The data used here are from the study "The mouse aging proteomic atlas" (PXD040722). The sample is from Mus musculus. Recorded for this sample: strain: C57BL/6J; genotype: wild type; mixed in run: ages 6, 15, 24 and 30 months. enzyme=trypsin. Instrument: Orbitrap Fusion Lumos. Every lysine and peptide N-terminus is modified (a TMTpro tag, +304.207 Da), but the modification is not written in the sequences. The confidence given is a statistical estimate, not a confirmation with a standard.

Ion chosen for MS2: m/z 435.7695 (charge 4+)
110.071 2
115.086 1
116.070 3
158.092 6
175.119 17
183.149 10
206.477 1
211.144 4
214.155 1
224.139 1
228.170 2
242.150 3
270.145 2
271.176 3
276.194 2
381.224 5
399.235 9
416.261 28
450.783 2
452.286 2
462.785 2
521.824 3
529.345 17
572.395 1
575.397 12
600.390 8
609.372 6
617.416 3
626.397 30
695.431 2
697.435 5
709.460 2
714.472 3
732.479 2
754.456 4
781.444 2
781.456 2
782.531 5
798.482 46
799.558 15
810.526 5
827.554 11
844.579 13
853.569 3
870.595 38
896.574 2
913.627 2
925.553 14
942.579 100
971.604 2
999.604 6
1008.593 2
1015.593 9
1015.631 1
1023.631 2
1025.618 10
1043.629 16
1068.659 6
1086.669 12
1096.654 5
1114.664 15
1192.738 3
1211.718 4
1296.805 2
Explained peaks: 175.119 [y1]; 416.261 [y3]; 529.345 [y4]; 626.397 [y5]; 697.435 [y6]; 798.482 [y7]; 617.416 [b2]; 206.477 [b2^3+]; 714.472 [b3]; 827.554 [b4]; 942.579 [b5]; 1043.629 [b6]; 1114.664 [b7]; 1211.718 [b8]; 158.092 [y1-NH3]; 271.176 [y2-NH3]; 399.235 [y3-NH3]; 609.372 [y5-NH3]; 781.456 [y7-NH3]; 600.390 [b2-NH3]; 810.526 [b4-NH3]; 925.553 [b5-NH3]; 462.785 [b5-H2O^2+]; 1025.618 [b6-H2O]; 1096.654 [b7-H2O]; 799.558 [a4]; 1015.631 [a6]; 1086.669 [a7]; 183.149 [int PL-CO]; 211.144 [int PL]; 214.155 [int IQ-CO]; 242.150 [int IQ]; 270.145 [int TAP]; 452.286 [int PIQL]
ID: RRPLN[Deamidated]TAPIQLR 0.99
Mods: deamidation on N5; Molecular formula: C70[13C]7H135N23[15N]2O20; Theoretical neutral mass: 1739.0491 Da; Precursor mass error: -0.1 ppm; Explained intensity: 75%; Organism: Mus musculus; Stretches of unproven order: R1-R2, Q10-L11